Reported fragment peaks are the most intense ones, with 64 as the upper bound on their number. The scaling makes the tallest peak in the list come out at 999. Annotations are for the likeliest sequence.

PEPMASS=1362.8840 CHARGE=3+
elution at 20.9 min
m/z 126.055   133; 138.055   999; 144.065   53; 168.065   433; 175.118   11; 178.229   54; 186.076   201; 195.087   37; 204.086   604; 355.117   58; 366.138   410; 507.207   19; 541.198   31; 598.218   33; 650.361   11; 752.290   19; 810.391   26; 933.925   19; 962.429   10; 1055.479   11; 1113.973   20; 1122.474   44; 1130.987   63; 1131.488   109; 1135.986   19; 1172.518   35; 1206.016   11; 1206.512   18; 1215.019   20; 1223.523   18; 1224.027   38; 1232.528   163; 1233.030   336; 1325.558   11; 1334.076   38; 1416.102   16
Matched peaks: HexNAc fragment (138.06), HexNAc (204.09), HexNAc-2H2O (168.07), HexHexNAc (366.14), Y1 2+ isotope (1233.03), HexNAc-H2O (186.08), Y1 2+ (1232.53), Y0 2+ isotope (1131.49), Y0 2+ (1130.99), b3 (355.12), HexNAc fragment (144.07), Y2 2+ (1334.08), b2 (195.09), b5 (598.22), b4 (541.20), y6 (810.39), b7 (752.29), y1 (175.12), y5 (650.36)
Likeliest peptide: GHC[Carbamidomethyl]WGPGPTQC[Carbamidomethyl]VN[Glycan:HexNAc5Hex5]C[Carbamidomethyl]SQFLR (prob. 90%)
Modified residues: carbamidomethylation on C3, carbamidomethylation on C11, an N-glycan of composition HexNAc5Hex5 on N13 and carbamidomethylation on C14; Calculated mass: 4085.6334 Da; Order not shown by the fragments: G1-H2, P6-G7, P8-N13, S15-L18

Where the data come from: The sample was prepared from Homo sapiens. The sample: material: ErbB2 immunoprecipitate, gel band. The peptides result from digestion with trypsin. Mass spectrometer: Orbitrap Fusion. Fragmentation method: HCD.